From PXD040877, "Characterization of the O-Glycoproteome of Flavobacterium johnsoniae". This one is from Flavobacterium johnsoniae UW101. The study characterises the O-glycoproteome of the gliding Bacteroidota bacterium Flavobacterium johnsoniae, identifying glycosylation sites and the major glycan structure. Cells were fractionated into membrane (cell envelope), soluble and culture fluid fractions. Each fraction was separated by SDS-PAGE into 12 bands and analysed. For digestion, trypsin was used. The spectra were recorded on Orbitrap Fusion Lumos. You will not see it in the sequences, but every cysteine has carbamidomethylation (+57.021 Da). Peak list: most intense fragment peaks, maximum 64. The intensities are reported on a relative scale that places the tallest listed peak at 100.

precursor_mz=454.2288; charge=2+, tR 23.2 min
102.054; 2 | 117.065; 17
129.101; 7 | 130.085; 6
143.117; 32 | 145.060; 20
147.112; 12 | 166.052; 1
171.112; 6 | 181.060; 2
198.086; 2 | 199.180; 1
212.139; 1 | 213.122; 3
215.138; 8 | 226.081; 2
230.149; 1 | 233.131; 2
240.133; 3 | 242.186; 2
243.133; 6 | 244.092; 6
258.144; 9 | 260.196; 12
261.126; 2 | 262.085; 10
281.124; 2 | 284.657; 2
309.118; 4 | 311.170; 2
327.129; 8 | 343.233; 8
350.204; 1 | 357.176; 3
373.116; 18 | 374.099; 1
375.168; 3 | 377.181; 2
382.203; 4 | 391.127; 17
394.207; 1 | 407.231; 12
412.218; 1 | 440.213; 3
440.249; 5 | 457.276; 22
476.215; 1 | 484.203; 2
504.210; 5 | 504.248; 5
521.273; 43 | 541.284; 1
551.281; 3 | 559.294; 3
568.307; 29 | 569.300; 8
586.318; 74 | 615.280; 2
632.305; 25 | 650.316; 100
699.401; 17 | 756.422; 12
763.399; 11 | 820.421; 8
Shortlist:
1. SGIENM(ox)LK	99%
Calculated mass: 906.4481 Da
Bond coverage: 7 of 7
Neutral mass: 906.443 Da
Assigned peaks:
147.112 y1
260.196 y2
407.231 y3
521.273 y4
650.316 y5
763.399 y6
382.203 y6++
820.421 y7
145.060 b2
258.144 b3
129.101 y1-H2O
130.085 y1-NH3
242.186 y2-H2O
343.233 y3-CH4SO
457.276 y4-CH4SO
504.248 y4-NH3
586.318 y5-CH4SO
632.305 y5-H2O
699.401 y6-CH4SO
350.204 y6-CH4SO++
756.422 y7-CH4SO
240.133 b3-H2O
484.203 b5-NH3
117.065 a2
230.149 a3
143.117 internal GI-CO
171.112 internal GI
215.138 internal IE-CO
226.081 internal EN-H2O
233.131 internal M(ox)L-CO
243.133 internal IE
244.092 internal EN
261.126 internal M(ox)L
262.085 internal NM(ox)
357.176 internal IEN
373.116 internal ENM(ox)-H2O
375.168 internal NM(ox)L
391.127 internal ENM(ox)
504.210 internal IENM(ox)
102.054 immonium E